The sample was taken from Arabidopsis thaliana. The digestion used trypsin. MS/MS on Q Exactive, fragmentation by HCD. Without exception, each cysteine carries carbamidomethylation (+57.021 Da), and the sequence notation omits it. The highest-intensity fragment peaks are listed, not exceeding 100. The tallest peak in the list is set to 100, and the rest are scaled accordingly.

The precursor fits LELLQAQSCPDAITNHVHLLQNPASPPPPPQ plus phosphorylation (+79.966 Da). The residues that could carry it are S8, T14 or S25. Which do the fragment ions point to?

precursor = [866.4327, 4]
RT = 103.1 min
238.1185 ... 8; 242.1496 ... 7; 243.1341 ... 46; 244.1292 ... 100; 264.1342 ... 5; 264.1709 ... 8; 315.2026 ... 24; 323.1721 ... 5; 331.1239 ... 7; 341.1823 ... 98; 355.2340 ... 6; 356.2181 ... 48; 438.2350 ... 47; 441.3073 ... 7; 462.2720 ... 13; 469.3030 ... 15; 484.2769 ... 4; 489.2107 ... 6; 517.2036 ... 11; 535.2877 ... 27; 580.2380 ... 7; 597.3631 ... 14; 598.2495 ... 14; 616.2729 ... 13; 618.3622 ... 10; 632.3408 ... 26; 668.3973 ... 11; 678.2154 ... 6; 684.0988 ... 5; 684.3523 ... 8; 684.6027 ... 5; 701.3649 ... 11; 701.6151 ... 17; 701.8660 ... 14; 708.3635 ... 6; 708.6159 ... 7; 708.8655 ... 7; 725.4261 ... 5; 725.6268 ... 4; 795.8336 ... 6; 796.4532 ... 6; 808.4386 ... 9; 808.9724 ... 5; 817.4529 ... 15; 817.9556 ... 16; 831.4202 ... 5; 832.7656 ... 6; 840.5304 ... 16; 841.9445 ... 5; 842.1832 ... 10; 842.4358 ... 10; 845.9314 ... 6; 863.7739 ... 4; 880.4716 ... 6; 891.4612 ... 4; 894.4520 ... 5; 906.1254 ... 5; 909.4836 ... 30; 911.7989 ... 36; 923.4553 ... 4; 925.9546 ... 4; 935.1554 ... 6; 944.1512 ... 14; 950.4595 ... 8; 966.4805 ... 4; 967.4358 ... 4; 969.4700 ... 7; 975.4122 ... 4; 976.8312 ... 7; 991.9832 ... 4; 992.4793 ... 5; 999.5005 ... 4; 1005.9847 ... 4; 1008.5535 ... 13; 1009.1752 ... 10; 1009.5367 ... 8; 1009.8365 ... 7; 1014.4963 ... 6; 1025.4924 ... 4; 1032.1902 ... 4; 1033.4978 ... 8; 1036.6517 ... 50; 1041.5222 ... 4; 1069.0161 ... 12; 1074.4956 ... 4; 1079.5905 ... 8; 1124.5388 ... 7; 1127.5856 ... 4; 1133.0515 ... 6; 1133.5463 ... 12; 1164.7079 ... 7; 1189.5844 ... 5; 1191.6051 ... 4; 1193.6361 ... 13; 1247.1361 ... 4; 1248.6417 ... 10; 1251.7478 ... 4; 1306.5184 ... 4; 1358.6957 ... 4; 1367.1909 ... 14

The modification is located at S25, i.e. LELLQAQSCPDAITNHVHLLQNPAS(+79.97)PPPPPQ. A modification at S25 accounts for b22(3+) at 832.7656, b18(2+) at 1014.4963 and b22(2+) at 1248.6417, whereas one at T14 does not. It is S25, and not S8, that fits b22(3+) at 832.7656, b18(2+) at 1014.4963 and b22(2+) at 1248.6417.

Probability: 0.99
Peaks accounted for: 244.1292 (y2), 341.1823 (y3), 356.2181 (b3), 438.2350 (y4), 243.1341 (b2), 535.2877 (y5), 632.3408 (y6), 469.3030 (b4), 1367.1909 (b25-H3PO4(2+)), 597.3631 (b5), 701.3649 (y7-H3PO4), 668.3973 (b6), 1248.6417 (b22(2+)), 441.3073 (a4), 242.1496 (internal LQ), 1014.4963 (b18(2+)), 355.2340 (internal LLQ), 832.7656 (b22(3+)), 796.4532 (b7), 323.1721 (y3-H2O), 841.9445 (parent-H3PO4(4+)), 1191.6051 (b21(2+)), 1127.5856 (b20(2+)), 1041.5222 (b28(3+)), 484.2769 (internal ELLQ), 967.4358 (y9), 1005.9847 (b18-NH3(2+))
Likely interfering peptide: SENWVSNTGESDVNAVTWGVFPAK (3+), giving 315.2026 (y3), 331.1239 (b3), 462.2720 (y4), 517.2036 (b4), 616.2729 (b5), 618.3622 (y6), 975.4122 (b9), 1306.5184 (b12)